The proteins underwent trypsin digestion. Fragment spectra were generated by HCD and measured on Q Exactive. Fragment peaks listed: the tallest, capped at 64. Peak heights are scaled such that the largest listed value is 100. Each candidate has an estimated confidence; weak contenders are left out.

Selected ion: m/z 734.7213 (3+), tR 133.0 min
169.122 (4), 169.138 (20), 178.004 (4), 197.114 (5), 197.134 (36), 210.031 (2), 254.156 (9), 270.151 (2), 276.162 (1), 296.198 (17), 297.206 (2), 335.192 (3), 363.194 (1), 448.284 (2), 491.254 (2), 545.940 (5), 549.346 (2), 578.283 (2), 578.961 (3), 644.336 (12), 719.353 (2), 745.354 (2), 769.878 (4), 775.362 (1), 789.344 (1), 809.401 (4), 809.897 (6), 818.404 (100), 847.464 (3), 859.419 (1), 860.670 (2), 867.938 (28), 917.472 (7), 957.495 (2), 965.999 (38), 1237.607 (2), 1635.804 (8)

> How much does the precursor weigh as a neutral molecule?
Taking the proton mass 1.00728 off the m/z and then multiplying by 3 gives 2201.142 Da.

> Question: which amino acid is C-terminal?
That is lysine (K).

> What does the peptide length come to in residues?
Length: 21 residues.

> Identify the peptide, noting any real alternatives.
* GTIPVVPTAEFQDRISGASEK	secure

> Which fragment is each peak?
int(PVV)	296.198
b6-18	549.346
y6	578.283
y18^3+	644.336
y13^2+	719.353
y14^2+	769.878
y15-18^2+	809.401
y15-17^2+	809.897
y15^2+	818.404
y8	847.464
y16-17^2+	859.419
y16^2+	867.938
y17^2+	917.472
y18^2+	965.999
y15	1635.804